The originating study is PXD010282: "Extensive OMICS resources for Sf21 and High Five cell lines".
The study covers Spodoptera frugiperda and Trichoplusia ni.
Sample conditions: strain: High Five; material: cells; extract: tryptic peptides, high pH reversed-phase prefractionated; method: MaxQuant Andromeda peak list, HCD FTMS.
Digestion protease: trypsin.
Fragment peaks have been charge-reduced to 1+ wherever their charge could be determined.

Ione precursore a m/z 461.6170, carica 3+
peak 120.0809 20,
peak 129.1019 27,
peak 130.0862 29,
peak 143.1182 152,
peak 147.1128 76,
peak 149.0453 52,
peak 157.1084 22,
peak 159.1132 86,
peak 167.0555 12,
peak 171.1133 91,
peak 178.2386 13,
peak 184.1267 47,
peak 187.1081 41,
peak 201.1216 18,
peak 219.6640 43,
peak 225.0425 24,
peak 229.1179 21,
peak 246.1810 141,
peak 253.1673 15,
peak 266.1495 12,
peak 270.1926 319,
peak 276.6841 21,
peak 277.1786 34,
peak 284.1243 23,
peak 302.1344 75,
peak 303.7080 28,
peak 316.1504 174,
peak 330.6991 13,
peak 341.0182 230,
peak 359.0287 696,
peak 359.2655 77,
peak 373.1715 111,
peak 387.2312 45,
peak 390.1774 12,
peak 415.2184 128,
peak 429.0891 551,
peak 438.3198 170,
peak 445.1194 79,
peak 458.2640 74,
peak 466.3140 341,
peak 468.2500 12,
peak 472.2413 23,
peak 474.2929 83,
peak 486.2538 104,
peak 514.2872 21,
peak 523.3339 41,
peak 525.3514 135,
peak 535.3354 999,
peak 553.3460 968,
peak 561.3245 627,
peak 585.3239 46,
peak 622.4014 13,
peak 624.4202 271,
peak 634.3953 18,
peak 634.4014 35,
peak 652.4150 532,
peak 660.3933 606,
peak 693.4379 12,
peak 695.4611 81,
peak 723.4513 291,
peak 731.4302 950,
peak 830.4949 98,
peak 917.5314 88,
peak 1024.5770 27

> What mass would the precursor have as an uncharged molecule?
It comes to 1381.829 Da, via (m/z − 1.00728) × 3.

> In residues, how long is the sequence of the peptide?
13 amino acid residues.

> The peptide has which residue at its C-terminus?
Lysine, i.e. K.

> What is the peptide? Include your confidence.
RIPVSVAVSDIVK
Confidence: very strong

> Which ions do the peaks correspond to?
129.10 (y(1)-18) | 130.09 (y(1)-17) | 143.12 (int. VA-28) | 147.11 (y(1)) | 159.11 (int. VS-28) | 171.11 (int. VA) | 184.13 (b(3)(2+)) | 187.11 (int. VS) | 201.12 (int. DI-28) | 229.12 (int. DI) | 246.18 (y(2)) | 253.17 (b(2)-17) | 270.19 (b(2)) | 277.18 (b(5)(2+)) | 284.12 (int. VSD-18) | 302.13 (int. VSD) | 316.15 (int. SDI) | 330.70 (y(6)(2+)) | 359.27 (y(3)) | 373.17 (int. AVSD) | 415.22 (int. VSDI) | 438.32 (a(4)) | 466.31 (b(4)) | 474.29 (y(4)) | 525.35 (a(5)) | 535.34 (b(5)-18) | 553.35 (b(5)) | 561.32 (y(5)) | 624.42 (a(6)) | 634.40 (b(6)-18) | 652.42 (b(6)) | 660.39 (y(6)) | 695.46 (a(7)) | 723.45 (b(7)) | 731.43 (y(7)) | 830.49 (y(8)) | 917.53 (y(9)) | 1024.58 (b(10))

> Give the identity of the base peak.
The peak at m/z 535.3354 belongs to b(5)-18, i.e. the first 5 residues (RIPVS), charge 1+ after loss of water.

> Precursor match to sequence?
The calculated m/z is 461.6170, so the error is -0.1 ppm.

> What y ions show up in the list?
y1, y2, y3, y4, y5, y6, y7, y8 and y9.